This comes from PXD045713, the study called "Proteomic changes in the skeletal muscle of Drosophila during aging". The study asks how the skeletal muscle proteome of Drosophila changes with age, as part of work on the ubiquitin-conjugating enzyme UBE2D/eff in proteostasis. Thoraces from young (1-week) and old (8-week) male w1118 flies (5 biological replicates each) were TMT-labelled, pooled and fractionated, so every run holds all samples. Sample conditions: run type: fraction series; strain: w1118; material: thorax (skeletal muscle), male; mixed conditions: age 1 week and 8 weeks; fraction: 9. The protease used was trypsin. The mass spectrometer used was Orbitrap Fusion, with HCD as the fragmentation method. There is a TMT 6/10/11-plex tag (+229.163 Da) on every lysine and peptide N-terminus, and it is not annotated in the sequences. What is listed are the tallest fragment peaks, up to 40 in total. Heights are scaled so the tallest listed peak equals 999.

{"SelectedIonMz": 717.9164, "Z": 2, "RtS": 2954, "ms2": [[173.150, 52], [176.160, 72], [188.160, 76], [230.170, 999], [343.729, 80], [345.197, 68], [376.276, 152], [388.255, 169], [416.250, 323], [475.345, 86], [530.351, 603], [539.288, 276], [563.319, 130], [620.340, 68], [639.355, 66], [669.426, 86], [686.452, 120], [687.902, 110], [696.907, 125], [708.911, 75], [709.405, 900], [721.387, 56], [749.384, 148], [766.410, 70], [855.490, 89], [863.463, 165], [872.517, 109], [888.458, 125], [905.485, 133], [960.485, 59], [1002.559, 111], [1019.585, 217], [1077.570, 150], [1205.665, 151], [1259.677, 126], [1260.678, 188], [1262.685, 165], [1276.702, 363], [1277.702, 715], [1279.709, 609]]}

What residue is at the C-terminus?
Lysine, K.

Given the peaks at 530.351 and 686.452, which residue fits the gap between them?
The separation is 156.101, consistent with arginine (R) at residue mass 156.101.

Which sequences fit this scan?
WFGERPGK, firm

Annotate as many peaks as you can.
| m/z | ion |
|---|---|
| 230.170 | cleaved tag |
| 709.405 | prec-NH3++ |
| 530.351 | y_3 |
| 416.250 | b_1 |
| 1019.585 | y_7 |
| 388.255 | a_1 |
| 376.276 | y_1 |
| 749.384 | b_4 |
| 905.485 | b_5 |
| 563.319 | b_2 |
| 888.458 | b_5-NH3 |
| 686.452 | y_4 |
| 1002.559 | y_7-NH3 |
| 872.517 | y_6 |
| 855.490 | y_6-NH3 |
| 669.426 | y_4-NH3 |
| 343.729 | y_4++ |
| 708.911 | prec-H2O++ |
| 620.340 | b_3 |
| 721.387 | a_4 |

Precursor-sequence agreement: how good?
The error is -0.2 ppm, given a calculated m/z of 717.9165.

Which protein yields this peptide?
Troponin T, skeletal muscle (up, P19351), residues 318 to 325 (not unique: other genes encoding it, 1).

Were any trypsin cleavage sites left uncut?
It has none.